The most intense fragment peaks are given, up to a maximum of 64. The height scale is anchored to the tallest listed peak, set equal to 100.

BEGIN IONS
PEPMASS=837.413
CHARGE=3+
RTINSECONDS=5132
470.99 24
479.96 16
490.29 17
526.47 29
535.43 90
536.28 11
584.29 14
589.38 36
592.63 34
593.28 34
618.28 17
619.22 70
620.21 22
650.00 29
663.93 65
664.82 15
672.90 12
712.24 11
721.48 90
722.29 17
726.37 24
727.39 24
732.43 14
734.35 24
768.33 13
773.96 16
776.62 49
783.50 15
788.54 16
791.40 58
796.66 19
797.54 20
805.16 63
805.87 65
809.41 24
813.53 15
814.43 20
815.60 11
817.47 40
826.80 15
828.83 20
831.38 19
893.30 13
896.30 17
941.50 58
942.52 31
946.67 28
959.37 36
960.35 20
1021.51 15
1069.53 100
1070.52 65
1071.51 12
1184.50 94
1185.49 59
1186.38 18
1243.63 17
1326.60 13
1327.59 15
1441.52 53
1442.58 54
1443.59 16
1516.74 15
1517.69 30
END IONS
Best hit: [TMT6plex]-FLVHSQQPC[Carbamidomethyl]PQGAPDC[Carbamidomethyl]QGVR (prob. 99%)
Monoisotopic mass: 2509.2157 Da; Share of listed intensity explained: 61%; Order taken from the database: F1-L2, P10-Q11, A13-P14, C16-R20
Labelled peaks: {"490.29": "b2+", "535.43": "b7++", "589.38": "b3+", "592.63": "y11++", "619.22": "y5+", "620.21": "y5+ 13C", "663.93": "b9++ or y12-H2O++", "672.90": "y12++", "721.48": "y13++", "726.37": "b4+", "734.35": "y6+", "776.62": "b11++", "805.16": "b12++", "813.53": "b5+", "893.30": "y16++", "941.50": "b6+", "942.52": "b6+ 13C", "946.67": "b15++", "959.37": "y9+", "960.35": "y9+ 13C", "1069.53": "b7+", "1070.52": "b7+ 13C", "1184.50": "y11+", "1185.49": "y11+ 13C", "1326.60": "b9+", "1441.52": "y13+", "1442.58": "y13+ 13C"}

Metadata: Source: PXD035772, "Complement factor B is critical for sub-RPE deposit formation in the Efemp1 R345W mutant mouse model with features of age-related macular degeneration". The sample is from Mus musculus. Digestion protease: trypsin. Peptides were fragmented with CID and the spectra were recorded on Orbitrap Fusion Lumos. Expect fragment mass errors of up to 0.5 m/z.